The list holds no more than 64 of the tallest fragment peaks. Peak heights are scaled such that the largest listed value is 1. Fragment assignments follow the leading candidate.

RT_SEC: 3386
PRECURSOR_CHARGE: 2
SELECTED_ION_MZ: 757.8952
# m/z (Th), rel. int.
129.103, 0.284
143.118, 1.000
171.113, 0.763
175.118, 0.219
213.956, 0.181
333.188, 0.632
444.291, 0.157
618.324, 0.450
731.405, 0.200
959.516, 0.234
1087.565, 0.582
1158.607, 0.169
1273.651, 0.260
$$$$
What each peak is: [(175.118, "y1+ +R"), (333.188, "y3+ +GT"), (618.324, "y6+ +AVD"), (731.405, "y7+ +I"), (959.516, "y9+ +DI"), (1087.565, "y11+ +GA"), (1158.607, "y12+ +A"), (1273.651, "y13+ +D"), (171.113, "b2+ +AV"), (143.118, "a2+")]
Putative IDs: {"AVADAGADIIAVDGTR": "99%"}
Modifications: none | Chemical formula: C63H107N19O24 | Precursor error: +1.5 ppm | Explained intensity: 88% | Cleavages seen: 9 of 15 | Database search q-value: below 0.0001

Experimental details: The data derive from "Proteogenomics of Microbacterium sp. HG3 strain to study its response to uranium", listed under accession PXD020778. The biological source of the sample is Microbacterium sp. Experimental condition: strain: HG3. The digest was prepared with trypsin. MS/MS acquired on Q Exactive HF.